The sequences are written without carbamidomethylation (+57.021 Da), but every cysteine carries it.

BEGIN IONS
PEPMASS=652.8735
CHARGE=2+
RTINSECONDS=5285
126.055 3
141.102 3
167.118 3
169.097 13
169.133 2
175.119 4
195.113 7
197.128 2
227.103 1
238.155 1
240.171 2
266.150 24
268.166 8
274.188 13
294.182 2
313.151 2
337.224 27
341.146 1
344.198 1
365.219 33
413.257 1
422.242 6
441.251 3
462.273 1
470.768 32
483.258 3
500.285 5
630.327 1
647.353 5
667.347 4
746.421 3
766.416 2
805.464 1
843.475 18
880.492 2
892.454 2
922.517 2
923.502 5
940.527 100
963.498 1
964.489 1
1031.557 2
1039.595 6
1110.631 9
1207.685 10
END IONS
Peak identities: 175.119 is y_1 +R | 274.188 is y_2 +V | 500.285 is y_4 +PE | 647.353 is y_5 +F | 746.421 is y_6 +V | 843.475 is y_7 +P | 422.242 is y_7²⁺ | 940.527 is y_8 +P | 470.768 is y_8²⁺ | 1039.595 is y_9 +V | 1110.631 is y_10 +A | 1207.685 is y_11 +P | 195.113 is b_2 +PP | 266.150 is b_3 +A | 365.219 is b_4 +V | 462.273 is b_5 +P | 805.464 is b_8 +PVF | 1031.557 is b_10 +PE | 483.258 is y_4-NH3 | 630.327 is y_5-NH3 | 922.517 is y_8-H2O | 923.502 is y_8-NH3 | 167.118 is a_2 | 238.155 is a_3 | 337.224 is a_4 | 141.102 is internal-PA-CO | 169.097 is internal-PA | 169.133 is internal-VP-CO | 197.128 is internal-VP | 227.103 is internal-PE | 268.166 is internal-PAV | 294.182 is internal-VPP | 344.198 is internal-PVF | 441.251 is internal-PPVF | 667.347 is internal-PPVFPE
Best candidate: PPAVPPVFPEVR
Probability correct: 99%
Alternative assignments: none close
Calculated mass: 1303.7289 Da; Precursor error: +2.7 ppm; Explained intensity: 95%; Source protein: G protein-regulated inducer of neurite outgrowth 1 (Gprin1, Q3UNH4); Taxon: Mus musculus; Termini: one end was not made by the enzyme; Order not fixed by the main ion series: P9-E10

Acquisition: The sample comes from Mus musculus. Conditions of this sample: strain: C57; material: sensorimotor cortex homogenate; treatment: alpha-synuclein preformed fibrils; time: 3 months post-injection; extract: phosphopeptide enrichment (PolyMAC). Digestion protease: trypsin. Setup: Orbitrap Fusion Lumos, HCD.